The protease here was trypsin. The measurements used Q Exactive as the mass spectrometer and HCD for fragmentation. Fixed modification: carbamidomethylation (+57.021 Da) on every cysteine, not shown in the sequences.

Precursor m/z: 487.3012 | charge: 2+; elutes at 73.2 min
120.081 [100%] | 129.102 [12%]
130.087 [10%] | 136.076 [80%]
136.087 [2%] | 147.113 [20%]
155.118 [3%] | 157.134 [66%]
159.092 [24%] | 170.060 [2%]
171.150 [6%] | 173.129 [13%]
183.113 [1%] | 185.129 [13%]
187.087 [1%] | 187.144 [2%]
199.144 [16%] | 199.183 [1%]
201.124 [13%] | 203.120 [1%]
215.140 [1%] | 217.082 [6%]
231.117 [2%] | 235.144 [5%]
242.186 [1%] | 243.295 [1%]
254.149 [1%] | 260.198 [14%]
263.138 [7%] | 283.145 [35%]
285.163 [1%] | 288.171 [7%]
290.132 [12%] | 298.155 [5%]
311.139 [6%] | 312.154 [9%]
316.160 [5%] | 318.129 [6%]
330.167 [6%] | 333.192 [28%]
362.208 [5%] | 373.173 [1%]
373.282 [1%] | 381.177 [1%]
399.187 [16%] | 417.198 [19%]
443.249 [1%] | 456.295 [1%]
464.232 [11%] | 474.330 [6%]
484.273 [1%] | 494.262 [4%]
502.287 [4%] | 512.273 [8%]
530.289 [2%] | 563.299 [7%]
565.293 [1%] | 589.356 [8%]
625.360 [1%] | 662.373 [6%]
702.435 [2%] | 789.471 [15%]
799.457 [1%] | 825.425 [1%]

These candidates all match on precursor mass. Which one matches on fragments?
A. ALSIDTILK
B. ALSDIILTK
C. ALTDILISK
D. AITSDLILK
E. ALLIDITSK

A

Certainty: high
Peaks accounted for:
  157.13 a2
  147.11 y1
  417.20 internal SIDT
  789.47 y7
  260.20 y2
  185.13 b2
  129.10 y1-H2O
  130.09 y1-NH3
  312.15 internal IDT-H2O
  589.36 y5
  330.17 internal IDT
  474.33 y4
  702.44 y6
  254.15 b3-H2O
  373.28 y3
  242.19 y2-H2O
  443.25 internal IDTI